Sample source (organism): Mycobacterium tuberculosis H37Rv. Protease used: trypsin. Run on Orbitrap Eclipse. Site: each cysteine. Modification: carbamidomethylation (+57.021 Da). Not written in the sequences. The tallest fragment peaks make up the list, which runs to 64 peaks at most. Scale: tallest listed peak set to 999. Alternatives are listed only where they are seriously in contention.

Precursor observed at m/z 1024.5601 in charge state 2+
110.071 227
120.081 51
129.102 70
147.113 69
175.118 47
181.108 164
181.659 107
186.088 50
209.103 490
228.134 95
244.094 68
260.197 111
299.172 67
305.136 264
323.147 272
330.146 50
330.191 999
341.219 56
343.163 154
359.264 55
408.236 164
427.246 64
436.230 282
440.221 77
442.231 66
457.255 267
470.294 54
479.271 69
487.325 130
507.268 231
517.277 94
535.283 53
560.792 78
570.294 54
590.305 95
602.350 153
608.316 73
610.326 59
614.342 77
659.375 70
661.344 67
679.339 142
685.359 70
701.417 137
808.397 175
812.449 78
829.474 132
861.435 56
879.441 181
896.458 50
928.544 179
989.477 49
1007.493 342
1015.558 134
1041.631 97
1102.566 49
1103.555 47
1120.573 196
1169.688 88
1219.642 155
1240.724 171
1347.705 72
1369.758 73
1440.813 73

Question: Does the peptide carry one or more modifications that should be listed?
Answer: No modification to report.

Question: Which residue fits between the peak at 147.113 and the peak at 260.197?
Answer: The spacing comes out at 113.084. That corresponds to leucine or isoleucine (L/I), residue mass 113.084.

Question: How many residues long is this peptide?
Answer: The peptide is 19 residues long.

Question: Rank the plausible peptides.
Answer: HANIATAEAQIVQVDQVLK
Confidence in the match: 0.99

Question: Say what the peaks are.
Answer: 110.071 H immonium, 129.102 y1-H2O, 147.113 y1, 181.108 a2, 186.088 int. AN, 209.103 b2, 228.134 int. NI, 244.094 int. DQ, 260.197 y2, 299.172 int. ANI, 305.136 b3-H2O, 323.147 b3, 341.219 int. QIV, 343.163 int. QVD, 359.264 y3, 408.236 a4, 436.230 b4, 440.221 b9++, 442.231 int. EAQI, 470.294 y4-NH3, 479.271 a5, 487.325 y4, 507.268 b5, 560.792 b11++, 590.305 b6-H2O, 602.350 y5, 608.316 b6, 610.326 b12++, 661.344 b7-H2O, 701.417 y6, 808.397 b8, 812.449 y7-NH3, 829.474 y7, 879.441 b9, 928.544 y8, 989.477 b10-H2O, 1007.493 b10, 1015.558 precursor-H2O++, 1041.631 y9, 1102.566 b11-H2O, 1103.555 b11-NH3, 1120.573 b11, 1169.688 y10, 1219.642 b12, 1240.724 y11, 1347.705 b13, 1369.758 y12, 1440.813 y13

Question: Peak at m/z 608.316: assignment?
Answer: m/z: 608.316 | Ion: b6 | Description: the first 6 residues (HANIAT), charge 1+

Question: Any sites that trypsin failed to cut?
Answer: It has none.

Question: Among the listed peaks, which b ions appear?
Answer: b2, b3, b4, b5, b6, b8, b9, b10, b11, b12 and b13.

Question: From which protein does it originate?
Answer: UPF0336 protein Rv0635 (Rv0635, P9WFK1), residues 74 to 92.